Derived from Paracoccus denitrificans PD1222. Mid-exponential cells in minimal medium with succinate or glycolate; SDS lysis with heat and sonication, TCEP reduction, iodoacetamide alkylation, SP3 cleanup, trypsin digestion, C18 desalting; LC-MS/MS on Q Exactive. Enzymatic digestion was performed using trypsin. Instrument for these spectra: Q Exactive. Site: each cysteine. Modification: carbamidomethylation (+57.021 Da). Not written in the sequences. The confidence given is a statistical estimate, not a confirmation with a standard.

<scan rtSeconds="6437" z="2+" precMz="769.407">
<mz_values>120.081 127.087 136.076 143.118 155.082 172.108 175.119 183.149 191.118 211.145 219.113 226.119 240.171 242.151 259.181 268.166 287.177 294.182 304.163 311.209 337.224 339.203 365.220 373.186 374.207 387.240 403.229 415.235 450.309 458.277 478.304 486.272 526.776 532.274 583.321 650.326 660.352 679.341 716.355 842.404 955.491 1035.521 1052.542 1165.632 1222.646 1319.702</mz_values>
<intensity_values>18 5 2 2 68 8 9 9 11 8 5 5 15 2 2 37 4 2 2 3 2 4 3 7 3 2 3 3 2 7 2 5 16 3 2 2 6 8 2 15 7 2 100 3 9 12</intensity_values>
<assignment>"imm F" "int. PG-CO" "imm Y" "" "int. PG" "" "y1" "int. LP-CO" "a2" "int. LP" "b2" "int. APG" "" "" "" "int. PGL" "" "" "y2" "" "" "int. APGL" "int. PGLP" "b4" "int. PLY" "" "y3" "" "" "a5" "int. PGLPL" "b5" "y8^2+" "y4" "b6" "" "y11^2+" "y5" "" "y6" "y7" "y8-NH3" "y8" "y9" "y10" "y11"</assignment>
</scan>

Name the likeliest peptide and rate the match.
1. FAPGLPLYFEVER, 99%

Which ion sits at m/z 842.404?
The ion observed at m/z 842.404 is y6. It represents the last 6 residues (YFEVER), charge 1+.

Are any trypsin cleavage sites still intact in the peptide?
No site was missed.

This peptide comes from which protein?
Glyoxalase/bleomycin resistance protein/dioxygenase (Pden_3863, A1B8T5), residues 42 to 54.

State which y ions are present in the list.
y1, y2, y3, y4, y5, y6, y7, y8, y9, y10 and y11.